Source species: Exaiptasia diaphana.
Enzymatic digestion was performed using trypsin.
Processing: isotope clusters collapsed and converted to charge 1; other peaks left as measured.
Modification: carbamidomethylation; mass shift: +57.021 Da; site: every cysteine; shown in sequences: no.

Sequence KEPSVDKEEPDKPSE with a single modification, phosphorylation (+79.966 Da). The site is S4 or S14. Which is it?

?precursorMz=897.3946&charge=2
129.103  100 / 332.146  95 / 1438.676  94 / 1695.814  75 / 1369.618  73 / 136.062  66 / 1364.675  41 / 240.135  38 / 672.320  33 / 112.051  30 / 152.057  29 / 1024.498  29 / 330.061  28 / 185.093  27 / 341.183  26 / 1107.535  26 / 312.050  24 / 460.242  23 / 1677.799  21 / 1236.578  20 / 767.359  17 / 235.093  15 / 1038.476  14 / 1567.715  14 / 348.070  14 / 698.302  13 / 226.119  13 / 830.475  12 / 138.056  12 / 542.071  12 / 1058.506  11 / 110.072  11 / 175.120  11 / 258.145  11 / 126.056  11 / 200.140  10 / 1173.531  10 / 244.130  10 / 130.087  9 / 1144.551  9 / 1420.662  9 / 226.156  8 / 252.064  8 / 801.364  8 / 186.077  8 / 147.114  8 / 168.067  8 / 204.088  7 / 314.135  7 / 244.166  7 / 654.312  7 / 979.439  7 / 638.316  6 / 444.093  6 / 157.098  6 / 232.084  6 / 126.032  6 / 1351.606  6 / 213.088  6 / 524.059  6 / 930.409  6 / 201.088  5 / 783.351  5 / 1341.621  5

For y3 at 332.146, y4 at 460.242 and y6 at 672.320, S4 gives a match and placement on S14 gives none. The position is S4, as in KEPS[+79.9663]VDKEEPDKPSE.

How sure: 0.99
Peak annotations:
235.09 y2
240.14 b2-18
258.15 b2
314.14 y3-18
332.15 y3
341.18 internal PDK
460.24 y4
638.32 b6-98
654.31 y6-18
672.32 y6
783.35 y7-18
801.36 y7
930.41 y8
1024.50 b9-98
1058.51 y9
1173.53 y10
1236.58 b11-98
1341.62 y12-98
1364.68 b12-98
1438.68 y13-98
1567.72 y14-98